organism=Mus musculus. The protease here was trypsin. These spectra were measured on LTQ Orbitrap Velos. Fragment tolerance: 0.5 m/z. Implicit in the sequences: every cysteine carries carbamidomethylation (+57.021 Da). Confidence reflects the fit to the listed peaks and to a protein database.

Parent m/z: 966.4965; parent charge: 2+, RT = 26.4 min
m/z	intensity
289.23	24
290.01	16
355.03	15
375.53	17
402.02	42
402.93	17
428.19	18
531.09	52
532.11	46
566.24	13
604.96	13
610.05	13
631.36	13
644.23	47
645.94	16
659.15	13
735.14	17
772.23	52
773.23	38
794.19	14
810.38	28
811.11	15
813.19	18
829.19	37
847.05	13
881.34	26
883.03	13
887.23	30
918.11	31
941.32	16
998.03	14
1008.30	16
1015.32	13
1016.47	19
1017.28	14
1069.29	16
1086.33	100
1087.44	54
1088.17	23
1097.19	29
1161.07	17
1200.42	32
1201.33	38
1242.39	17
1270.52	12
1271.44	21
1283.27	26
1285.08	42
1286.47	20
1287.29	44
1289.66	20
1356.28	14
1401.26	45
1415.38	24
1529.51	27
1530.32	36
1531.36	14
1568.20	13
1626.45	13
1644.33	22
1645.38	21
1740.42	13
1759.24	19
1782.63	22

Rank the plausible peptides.
MSALNESLAQDKLELNR
P(correct): 99%

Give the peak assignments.
mz,ion
402.02,y3
531.09,y4
644.23,y5
772.23,y6
887.23,y7
1015.32,y8
1086.33,y9
1286.47,y11
1415.38,y12
1529.51,y13
402.93,b4
645.94,b6
1069.29,y9-NH3
1782.63,y16-H2O
1271.44,b12-NH3
1087.44,y9 iso1

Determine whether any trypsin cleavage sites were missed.
No cut occurred after K12, so the count is 1.

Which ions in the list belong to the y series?
y3, y4, y5, y6, y7, y8, y9, y11, y12 and y13.

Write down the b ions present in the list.
b4 and b6.